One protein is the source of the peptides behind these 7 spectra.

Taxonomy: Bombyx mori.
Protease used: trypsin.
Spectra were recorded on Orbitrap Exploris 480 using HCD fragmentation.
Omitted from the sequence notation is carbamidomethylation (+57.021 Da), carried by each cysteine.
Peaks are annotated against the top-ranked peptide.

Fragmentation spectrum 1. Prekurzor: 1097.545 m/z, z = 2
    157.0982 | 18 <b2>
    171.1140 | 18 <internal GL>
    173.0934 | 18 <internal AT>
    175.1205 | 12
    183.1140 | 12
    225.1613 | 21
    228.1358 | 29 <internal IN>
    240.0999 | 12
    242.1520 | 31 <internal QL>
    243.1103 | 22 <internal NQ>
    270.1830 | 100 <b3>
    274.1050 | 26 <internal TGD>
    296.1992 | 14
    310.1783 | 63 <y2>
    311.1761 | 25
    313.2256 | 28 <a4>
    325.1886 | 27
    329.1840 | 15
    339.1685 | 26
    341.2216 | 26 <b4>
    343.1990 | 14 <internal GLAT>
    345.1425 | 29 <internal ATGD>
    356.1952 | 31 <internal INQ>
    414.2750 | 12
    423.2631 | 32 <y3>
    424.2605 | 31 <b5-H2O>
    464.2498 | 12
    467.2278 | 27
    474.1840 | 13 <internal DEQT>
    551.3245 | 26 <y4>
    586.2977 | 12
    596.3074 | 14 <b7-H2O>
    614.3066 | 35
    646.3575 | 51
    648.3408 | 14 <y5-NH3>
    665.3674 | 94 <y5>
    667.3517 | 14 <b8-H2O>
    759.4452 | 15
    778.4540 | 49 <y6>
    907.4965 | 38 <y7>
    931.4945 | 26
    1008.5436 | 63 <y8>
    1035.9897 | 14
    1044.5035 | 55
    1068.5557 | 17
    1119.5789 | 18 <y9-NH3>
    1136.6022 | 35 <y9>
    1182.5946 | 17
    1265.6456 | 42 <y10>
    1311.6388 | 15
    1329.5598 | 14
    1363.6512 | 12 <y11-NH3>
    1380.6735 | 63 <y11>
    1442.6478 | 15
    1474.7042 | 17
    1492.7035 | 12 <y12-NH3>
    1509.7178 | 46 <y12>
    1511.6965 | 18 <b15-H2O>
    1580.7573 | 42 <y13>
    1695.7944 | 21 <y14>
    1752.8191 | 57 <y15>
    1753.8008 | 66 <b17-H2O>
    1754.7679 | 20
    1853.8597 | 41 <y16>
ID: VGLATGDAEDEQTEINQLYK - high

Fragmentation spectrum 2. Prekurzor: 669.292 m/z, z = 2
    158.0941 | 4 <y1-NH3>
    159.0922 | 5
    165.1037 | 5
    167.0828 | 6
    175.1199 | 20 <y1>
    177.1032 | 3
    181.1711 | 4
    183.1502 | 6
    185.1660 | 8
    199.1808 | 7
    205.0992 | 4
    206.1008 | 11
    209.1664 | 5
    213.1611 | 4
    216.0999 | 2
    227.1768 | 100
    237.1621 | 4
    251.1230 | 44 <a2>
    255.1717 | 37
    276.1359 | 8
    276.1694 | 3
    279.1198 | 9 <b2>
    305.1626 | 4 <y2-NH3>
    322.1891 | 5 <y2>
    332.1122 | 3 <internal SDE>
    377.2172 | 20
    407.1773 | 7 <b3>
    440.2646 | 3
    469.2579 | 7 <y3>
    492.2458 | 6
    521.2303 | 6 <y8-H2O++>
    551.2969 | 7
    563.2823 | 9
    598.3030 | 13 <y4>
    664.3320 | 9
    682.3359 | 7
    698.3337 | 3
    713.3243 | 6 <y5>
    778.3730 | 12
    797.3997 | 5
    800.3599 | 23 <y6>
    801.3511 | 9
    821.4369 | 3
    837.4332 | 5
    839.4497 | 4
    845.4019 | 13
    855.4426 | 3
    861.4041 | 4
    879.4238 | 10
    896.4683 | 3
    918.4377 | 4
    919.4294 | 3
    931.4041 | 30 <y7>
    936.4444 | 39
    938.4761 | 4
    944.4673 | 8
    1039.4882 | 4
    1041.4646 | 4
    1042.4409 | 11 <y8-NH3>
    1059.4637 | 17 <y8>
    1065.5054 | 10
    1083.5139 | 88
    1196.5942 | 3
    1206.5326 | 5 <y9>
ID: MFQMSDEFFR - very high

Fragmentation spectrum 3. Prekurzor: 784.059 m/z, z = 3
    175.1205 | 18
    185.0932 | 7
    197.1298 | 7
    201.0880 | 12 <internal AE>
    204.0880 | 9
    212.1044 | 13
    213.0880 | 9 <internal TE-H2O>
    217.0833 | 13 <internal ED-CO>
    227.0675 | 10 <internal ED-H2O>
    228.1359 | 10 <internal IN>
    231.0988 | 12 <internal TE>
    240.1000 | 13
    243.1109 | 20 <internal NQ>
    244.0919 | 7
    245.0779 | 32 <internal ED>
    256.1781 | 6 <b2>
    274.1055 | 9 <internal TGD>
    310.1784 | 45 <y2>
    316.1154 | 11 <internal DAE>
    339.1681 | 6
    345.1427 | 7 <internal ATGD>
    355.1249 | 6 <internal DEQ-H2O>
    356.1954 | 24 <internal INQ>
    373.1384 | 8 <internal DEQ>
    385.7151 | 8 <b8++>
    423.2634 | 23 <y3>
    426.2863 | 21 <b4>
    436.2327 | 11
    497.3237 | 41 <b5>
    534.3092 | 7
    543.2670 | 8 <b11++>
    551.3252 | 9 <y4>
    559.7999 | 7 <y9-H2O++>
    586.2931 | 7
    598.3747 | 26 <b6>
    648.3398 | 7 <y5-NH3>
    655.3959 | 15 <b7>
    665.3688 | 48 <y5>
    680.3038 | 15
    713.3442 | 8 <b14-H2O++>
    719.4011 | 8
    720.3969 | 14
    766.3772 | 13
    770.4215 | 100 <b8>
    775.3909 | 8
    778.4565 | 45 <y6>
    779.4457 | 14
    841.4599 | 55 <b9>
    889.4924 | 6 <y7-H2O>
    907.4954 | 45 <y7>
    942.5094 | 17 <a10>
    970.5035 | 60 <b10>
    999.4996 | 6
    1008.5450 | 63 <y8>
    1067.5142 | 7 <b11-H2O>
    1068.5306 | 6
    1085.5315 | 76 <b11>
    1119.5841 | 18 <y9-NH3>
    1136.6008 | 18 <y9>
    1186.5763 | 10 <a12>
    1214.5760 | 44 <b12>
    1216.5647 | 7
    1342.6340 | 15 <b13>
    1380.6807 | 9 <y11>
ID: RVGLATGDAEDEQTEINQLYK - very high

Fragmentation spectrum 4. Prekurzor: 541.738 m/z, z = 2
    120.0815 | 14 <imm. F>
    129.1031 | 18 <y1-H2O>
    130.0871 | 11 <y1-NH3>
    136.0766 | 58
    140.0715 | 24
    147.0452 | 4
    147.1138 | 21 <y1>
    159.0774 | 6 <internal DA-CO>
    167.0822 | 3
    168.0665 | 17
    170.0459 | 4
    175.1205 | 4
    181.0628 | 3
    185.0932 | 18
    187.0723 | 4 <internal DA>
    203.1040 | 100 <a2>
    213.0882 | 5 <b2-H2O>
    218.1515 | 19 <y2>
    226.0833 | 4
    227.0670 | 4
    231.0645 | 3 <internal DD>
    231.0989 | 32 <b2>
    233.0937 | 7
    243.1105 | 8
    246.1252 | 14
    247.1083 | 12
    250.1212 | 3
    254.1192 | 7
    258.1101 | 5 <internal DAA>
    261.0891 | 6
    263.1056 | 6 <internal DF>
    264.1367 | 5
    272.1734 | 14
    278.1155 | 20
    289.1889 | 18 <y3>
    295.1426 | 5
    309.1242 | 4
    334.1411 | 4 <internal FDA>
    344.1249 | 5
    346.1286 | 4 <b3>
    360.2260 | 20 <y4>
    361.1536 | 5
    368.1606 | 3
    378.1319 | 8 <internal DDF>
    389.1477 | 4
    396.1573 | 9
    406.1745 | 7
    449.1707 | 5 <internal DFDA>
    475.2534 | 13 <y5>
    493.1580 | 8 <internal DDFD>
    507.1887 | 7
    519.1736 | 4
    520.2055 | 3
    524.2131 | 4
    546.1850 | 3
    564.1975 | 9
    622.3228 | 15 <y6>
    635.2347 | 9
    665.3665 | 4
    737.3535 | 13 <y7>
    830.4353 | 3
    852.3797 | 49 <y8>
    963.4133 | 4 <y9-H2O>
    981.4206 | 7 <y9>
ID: TEDDFDAAAK - very high

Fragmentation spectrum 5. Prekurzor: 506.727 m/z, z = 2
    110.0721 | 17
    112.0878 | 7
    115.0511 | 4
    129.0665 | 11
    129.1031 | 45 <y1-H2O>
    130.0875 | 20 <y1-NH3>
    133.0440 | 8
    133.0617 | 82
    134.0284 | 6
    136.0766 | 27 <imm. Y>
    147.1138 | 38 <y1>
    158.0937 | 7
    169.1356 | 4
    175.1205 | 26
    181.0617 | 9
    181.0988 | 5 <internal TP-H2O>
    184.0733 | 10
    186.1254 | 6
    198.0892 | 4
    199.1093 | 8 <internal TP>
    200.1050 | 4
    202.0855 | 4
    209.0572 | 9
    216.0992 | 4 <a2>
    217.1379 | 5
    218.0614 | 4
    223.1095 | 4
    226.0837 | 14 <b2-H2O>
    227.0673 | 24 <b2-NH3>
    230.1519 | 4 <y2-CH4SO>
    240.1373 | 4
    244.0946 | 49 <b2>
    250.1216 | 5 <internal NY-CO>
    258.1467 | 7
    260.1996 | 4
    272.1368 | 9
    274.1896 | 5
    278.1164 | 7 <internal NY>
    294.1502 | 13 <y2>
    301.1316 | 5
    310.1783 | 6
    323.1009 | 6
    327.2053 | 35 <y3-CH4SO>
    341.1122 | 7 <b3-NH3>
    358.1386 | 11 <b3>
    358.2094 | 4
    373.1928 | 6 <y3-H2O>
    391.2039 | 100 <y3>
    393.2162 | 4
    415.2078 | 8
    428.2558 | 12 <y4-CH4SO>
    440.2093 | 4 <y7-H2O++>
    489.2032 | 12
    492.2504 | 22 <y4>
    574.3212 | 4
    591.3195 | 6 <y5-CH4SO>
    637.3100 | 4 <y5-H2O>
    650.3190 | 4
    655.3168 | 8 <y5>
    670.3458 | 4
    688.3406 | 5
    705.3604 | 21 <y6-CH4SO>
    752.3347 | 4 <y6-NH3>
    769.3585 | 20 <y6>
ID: DQNYTPM(+15.99)K - very high

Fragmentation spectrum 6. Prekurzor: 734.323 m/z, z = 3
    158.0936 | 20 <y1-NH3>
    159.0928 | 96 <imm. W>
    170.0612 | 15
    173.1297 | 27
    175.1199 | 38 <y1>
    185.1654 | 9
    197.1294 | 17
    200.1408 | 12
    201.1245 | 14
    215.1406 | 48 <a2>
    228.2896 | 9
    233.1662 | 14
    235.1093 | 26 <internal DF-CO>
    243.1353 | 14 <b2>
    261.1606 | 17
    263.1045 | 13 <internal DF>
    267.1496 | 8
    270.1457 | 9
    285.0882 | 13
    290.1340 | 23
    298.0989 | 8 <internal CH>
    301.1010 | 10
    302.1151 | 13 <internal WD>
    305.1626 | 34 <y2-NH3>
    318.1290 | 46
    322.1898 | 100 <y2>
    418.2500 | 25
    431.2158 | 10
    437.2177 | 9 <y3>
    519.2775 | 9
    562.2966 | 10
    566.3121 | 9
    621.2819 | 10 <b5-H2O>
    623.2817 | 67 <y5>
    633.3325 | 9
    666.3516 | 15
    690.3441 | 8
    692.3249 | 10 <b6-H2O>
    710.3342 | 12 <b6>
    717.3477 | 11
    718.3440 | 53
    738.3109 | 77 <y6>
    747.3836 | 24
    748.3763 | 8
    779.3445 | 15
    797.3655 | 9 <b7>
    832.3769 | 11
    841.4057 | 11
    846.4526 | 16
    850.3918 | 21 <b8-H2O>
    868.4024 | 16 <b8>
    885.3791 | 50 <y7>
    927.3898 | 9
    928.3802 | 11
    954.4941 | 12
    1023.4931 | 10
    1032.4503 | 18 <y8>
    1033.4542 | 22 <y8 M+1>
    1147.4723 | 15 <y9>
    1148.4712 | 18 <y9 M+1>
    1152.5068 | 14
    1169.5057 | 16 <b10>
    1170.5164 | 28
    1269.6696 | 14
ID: EIVCHASAWDFFDGEDFR - very high

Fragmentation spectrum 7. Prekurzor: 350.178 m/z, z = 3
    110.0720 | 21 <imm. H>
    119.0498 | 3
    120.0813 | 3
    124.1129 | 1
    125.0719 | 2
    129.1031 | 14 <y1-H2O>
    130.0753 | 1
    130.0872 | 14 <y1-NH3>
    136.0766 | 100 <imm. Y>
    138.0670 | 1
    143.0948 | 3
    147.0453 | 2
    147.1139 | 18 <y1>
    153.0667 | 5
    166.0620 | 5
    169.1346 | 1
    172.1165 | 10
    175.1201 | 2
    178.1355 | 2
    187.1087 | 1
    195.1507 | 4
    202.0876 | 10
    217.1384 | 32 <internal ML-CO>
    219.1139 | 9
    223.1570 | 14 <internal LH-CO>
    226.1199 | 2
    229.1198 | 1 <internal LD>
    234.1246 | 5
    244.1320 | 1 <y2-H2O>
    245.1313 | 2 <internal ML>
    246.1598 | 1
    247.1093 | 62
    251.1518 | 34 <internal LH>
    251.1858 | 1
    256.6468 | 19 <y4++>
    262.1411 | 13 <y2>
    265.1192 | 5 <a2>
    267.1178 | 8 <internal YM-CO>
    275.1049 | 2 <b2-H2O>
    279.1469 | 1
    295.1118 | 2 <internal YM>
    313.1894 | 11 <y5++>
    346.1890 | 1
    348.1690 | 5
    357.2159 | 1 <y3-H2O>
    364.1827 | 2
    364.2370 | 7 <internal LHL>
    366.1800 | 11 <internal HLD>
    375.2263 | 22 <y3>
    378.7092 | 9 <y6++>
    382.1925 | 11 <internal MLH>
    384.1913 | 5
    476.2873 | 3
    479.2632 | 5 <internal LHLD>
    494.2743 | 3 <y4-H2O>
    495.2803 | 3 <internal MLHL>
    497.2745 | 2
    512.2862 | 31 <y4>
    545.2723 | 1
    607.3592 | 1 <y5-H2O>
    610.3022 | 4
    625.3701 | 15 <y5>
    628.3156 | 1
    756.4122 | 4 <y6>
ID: EYMLHLDK - very high

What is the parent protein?
Angiotensin-converting enzyme (BmAcer, Q9NDS8).

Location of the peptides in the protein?
EYMLHLDK (38-45), DQNYTPMK (302-309), MFQMSDEFFR (310-319), EIVCHASAWDFFDGEDFR (343-360), RVGLATGDAEDEQTEINQLYK (423-443), VGLATGDAEDEQTEINQLYK (424-443), TEDDFDAAAK (496-505).

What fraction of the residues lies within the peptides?
In residues: 75 of 648, or 12%.